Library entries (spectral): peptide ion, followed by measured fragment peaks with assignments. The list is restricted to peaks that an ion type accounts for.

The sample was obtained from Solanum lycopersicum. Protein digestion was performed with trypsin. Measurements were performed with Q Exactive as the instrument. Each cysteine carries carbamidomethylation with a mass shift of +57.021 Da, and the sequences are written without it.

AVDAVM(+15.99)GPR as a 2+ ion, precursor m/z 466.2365
143.118 999 a(2)
171.113 245 b(2)
175.119 112 y(1)
215.103 30 internal VD
255.146 28 y(2)-NH3
272.169 30 y(2)
286.140 155 b(3)
312.166 35 y(3)-NH3
329.193 127 y(3)
412.232 40 y(4)-CH4SO
476.228 160 y(4)
511.300 106 y(5)-CH4SO
575.297 119 y(5)
582.337 157 y(6)-CH4SO
646.336 155 y(6)
697.363 831 y(7)-CH4SO
761.361 488 y(7)
Conf.: 99%

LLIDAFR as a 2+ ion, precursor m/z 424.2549
120.081 398 F immonium
158.093 71 y(1)-NH3
175.119 406 y(1)
199.180 999 a(2)
227.175 129 b(2)
300.156 97 internal IDA
305.160 65 y(2)-NH3
393.224 776 y(3)
508.250 541 y(4)
621.337 875 y(5)
734.422 340 y(6)
Conf.: 99%

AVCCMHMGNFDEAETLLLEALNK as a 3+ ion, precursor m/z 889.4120
120.081 445 F immonium
129.102 385 y(1)-H2O
133.043 195 C(cam) immonium
143.118 713 a(2)
147.113 201 y(1)
171.113 412 b(2)
187.144 123 internal TL-CO
199.181 112 internal LL-CO
201.088 149 internal EA
215.139 158 internal TL
227.176 123 internal LL
245.077 113 internal DE
261.155 659 y(2)
314.171 682 internal LEA
316.115 107 internal DEA
374.242 219 y(3)
445.277 550 y(4)
574.317 649 y(5)
687.407 764 y(6)
726.768 128 b(12)++
800.487 999 y(7)
913.567 493 y(8)
1014.618 617 y(9)
1061.378 185 b(9)
1143.660 169 y(10)
1208.445 188 b(10)
Conf.: 99%